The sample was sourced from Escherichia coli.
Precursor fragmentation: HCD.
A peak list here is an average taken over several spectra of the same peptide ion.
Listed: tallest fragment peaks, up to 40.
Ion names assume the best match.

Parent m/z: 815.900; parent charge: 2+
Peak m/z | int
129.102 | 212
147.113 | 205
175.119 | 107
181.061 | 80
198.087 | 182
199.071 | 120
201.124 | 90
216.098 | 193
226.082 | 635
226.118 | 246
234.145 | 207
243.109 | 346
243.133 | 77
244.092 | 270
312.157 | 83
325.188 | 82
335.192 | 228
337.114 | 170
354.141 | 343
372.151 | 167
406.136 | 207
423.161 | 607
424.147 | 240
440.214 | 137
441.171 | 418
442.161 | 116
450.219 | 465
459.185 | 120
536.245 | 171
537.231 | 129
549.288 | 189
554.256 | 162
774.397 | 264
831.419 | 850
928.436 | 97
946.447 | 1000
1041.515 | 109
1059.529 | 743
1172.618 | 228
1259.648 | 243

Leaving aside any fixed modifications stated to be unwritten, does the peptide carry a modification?
Yes, it carries deamidation on N7.

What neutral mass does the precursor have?
1629.785 Da, found by subtracting 1.00728 from the m/z and multiplying the difference by 2.

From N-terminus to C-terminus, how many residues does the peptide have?
Its length is 15 residues.

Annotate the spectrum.
129.102 [y1-H2O+]; 147.113 [y1+]; 201.124 [internal-SL]; 216.098 [a2+]; 226.082 [b2-H2O+]; 226.118 [internal-PQ]; 234.145 [y2+]; 243.109 [internal-NQ]; 244.092 [b2+]; 325.188 [internal-PQV]; 335.192 [y3+]; 354.141 [b3-H2O+]; 372.151 [b3+]; 440.214 [internal-PQVD]; 441.171 [b4-H2O+]; 442.161 [b4-NH3+]; 450.219 [y4+]; 459.185 [b4+]; 549.288 [y5+]; 554.256 [b5-H2O+]; 774.397 [y7+]; 831.419 [y8+]; 928.436 [y9-H2O+]; 946.447 [y9+]; 1041.515 [y10-H2O+]; 1059.529 [y10+]; 1172.618 [y11+]; 1259.648 [y12+]

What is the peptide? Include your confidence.
ENQSLLN[+0.9840]GPQVDTSK (confidence 99%)